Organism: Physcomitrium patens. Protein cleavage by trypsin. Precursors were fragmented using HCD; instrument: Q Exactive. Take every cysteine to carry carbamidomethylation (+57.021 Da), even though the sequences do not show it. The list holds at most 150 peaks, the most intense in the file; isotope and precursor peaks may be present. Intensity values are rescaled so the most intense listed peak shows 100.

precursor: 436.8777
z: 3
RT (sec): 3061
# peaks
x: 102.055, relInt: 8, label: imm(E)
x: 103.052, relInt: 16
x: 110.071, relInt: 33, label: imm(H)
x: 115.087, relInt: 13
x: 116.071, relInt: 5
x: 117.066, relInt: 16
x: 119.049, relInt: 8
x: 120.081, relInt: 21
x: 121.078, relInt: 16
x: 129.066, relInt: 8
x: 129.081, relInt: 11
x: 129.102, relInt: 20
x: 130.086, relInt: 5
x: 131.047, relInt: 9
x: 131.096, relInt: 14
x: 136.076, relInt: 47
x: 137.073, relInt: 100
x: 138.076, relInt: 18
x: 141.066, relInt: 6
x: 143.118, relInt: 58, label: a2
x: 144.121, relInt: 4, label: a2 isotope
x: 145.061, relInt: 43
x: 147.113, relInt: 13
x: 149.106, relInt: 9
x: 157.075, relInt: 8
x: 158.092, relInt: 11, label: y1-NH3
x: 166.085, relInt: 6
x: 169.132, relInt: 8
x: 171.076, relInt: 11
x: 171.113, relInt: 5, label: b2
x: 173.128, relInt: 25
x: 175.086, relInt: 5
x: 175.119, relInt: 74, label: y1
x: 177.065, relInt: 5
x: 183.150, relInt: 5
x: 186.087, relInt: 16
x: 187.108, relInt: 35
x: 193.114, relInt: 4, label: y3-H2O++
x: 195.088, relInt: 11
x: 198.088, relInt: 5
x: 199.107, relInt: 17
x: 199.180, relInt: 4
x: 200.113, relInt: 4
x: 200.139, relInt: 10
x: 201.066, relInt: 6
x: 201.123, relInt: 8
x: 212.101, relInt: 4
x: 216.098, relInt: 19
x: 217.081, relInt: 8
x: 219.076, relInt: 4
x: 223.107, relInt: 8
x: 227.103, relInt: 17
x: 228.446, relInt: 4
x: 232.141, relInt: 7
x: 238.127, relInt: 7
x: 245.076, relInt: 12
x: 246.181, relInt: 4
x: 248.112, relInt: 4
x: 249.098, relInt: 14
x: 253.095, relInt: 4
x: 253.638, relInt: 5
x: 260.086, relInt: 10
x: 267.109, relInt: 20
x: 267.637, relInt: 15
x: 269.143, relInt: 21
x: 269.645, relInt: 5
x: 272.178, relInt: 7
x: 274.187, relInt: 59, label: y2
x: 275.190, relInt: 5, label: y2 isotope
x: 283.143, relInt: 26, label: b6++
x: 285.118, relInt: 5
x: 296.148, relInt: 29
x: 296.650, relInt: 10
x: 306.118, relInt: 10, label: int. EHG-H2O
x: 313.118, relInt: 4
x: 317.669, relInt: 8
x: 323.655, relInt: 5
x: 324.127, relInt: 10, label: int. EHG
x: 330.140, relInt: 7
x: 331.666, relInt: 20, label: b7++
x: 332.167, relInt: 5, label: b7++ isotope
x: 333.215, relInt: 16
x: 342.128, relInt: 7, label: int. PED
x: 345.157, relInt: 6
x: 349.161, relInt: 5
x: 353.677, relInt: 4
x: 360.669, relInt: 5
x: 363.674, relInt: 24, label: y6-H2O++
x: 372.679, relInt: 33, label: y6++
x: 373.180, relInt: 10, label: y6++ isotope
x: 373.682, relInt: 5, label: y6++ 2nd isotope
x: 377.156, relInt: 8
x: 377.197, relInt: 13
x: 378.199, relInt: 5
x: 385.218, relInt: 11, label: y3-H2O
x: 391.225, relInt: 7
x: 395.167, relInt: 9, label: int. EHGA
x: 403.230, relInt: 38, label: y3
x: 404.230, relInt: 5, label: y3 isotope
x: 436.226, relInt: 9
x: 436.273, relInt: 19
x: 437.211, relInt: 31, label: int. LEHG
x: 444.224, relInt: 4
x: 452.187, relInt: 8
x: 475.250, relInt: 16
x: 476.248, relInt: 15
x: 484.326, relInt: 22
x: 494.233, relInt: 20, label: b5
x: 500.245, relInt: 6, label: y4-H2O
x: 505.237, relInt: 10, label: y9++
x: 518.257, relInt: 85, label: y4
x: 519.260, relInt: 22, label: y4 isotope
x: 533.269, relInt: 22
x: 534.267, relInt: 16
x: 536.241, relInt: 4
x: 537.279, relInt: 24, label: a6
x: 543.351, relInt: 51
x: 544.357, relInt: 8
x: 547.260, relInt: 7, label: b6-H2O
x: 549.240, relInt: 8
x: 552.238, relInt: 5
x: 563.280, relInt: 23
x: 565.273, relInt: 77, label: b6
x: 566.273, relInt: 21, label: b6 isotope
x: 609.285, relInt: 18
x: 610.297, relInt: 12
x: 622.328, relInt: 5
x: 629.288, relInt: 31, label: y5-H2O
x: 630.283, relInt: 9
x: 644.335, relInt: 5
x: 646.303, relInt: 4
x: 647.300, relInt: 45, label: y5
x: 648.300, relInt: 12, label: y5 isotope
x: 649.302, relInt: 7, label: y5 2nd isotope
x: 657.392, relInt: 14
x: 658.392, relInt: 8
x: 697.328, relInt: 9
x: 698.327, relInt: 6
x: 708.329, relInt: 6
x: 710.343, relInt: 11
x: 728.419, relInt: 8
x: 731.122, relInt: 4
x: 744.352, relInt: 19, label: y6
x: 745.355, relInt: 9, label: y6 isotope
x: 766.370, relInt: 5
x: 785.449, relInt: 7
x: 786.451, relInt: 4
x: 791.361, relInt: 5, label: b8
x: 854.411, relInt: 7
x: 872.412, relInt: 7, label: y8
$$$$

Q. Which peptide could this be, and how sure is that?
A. GLEHGAPEDEVR (0.99)

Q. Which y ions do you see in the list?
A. y1, y2, y3, y4, y5, y6, y8 and y9.

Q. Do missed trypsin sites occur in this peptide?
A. No, none.